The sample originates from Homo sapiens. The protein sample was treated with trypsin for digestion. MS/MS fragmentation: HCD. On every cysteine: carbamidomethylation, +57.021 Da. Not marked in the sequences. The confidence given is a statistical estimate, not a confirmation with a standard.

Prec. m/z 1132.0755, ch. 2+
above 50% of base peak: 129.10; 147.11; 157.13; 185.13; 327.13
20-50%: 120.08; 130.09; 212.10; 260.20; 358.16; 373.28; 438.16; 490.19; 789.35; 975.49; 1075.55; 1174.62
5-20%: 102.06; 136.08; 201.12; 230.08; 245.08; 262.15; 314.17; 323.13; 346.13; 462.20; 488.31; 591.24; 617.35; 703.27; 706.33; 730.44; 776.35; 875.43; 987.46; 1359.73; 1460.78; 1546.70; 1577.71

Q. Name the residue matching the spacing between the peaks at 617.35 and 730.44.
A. Gap of 113.09 observed, consistent with residue mass 113.08 for leucine or isoleucine (L/I).

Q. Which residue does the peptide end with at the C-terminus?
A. K, that is, lysine.

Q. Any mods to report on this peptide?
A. Negative.

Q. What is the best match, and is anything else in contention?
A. AIEPNDYTGKVSEEIEDIIK
Confidence: 99%

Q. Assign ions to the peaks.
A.
ion	m/z
immonium E	102.06
y1-H2O	129.10
y1-NH3	130.09
immonium Y	136.08
y1	147.11
a2	157.13
b2	185.13
int PN	212.10
int ND	230.08
int ED	245.08
y2	260.20
b3	314.17
int PND	327.13
int SEE	346.13
int IED	358.16
y3	373.28
y4	488.31
int PNDY	490.19
int PNDYT	591.24
y5	617.35
y6	730.44
y17++	975.49
y9	1075.55
y10	1174.62
y12	1359.73
y13	1460.78